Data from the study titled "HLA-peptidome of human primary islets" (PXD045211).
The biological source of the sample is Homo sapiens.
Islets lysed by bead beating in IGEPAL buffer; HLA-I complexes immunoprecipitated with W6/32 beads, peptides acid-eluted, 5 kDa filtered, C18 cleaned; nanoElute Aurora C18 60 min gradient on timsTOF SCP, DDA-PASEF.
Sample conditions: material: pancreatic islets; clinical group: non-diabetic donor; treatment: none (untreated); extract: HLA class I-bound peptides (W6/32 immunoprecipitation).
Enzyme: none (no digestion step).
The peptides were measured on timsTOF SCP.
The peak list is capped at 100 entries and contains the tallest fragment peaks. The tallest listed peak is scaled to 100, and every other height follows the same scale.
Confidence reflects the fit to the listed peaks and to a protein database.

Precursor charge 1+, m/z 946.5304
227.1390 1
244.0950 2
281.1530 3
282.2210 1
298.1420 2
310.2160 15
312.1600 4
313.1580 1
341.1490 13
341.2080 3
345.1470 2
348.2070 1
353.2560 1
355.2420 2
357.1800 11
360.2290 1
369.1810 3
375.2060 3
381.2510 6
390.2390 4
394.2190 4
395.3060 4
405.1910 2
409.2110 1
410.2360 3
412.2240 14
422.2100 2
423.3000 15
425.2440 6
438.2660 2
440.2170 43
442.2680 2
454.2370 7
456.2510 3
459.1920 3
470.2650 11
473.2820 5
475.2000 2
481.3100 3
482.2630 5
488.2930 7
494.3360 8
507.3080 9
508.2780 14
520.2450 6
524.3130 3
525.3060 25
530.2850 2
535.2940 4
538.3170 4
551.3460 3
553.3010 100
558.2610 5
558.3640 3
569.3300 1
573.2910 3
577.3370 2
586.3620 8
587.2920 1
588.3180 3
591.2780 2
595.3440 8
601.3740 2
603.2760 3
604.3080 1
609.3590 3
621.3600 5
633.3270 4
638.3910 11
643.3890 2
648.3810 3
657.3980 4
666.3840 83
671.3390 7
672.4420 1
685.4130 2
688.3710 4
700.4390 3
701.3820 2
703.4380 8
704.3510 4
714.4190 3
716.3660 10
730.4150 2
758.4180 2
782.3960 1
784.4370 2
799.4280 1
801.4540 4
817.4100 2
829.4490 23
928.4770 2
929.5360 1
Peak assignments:
244.0950 → b3
281.1530 → y2
310.2160 → internal-PVI
312.1600 → internal-DPV
313.1580 → internal-DPV isotope
341.1490 → b4
369.1810 → internal-GDPV
390.2390 → internal-ILY
412.2240 → a5
422.2100 → b5-H2O
423.3000 → internal-PVIL
425.2440 → internal-DPVI
440.2170 → b5
507.3080 → y4
525.3060 → a6
535.2940 → b6-H2O
553.3010 → b6
586.3620 → internal-PVILY
638.3910 → a7
648.3810 → b7-H2O
666.3840 → b7
703.4380 → y6
801.4540 → a8
829.4490 → b8
Likeliest peptide: AGDPVILYV, probable; alternatively DPQVILYV, outside chance
PTMs: none
Formula: C45H71N9O13
Error: +6.3 ppm
Backbone bonds with an ion: 6 of 8
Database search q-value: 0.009
Protein match: Transmembrane 9 superfamily member 1 (TM9SF1, O15321)
Neutral mass: 945.523 Da
Order not shown by the fragments: A1-D3